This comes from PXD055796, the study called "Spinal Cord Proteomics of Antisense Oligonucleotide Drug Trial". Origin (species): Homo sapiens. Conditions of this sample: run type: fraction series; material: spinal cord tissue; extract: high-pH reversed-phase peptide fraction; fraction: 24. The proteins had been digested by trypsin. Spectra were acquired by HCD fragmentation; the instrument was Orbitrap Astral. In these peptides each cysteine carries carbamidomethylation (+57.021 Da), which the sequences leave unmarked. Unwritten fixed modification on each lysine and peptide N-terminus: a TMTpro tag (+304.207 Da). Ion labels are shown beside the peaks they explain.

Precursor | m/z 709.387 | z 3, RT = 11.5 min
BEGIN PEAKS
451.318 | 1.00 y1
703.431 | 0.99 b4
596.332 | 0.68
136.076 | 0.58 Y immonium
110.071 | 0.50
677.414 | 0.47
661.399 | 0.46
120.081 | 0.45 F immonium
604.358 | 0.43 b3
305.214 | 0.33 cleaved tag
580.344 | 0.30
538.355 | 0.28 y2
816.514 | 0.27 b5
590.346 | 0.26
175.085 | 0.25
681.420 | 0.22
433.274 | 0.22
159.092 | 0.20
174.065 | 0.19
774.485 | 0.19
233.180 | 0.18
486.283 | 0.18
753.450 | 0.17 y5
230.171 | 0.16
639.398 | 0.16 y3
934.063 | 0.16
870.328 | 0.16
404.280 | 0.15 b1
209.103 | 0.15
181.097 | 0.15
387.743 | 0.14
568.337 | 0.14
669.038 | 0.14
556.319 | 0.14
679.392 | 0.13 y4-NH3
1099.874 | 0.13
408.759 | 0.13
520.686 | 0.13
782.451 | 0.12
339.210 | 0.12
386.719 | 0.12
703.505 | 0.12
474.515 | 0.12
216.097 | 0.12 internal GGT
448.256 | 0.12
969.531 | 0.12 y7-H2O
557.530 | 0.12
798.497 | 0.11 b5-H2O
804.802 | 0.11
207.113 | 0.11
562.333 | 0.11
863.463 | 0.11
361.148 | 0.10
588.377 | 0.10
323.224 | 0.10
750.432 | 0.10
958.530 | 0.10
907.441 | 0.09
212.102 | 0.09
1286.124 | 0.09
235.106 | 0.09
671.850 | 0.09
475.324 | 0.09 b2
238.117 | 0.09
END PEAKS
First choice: VAEVIYCSFGGTSK (0.99)
Modifications: only the fixed ones
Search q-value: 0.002
From protein: Ubiquitin carboxyl-terminal hydrolase 32 (USP32, Q8NFA0)
Protein's organism: Homo sapiens
Order taken from the database: Y6-F9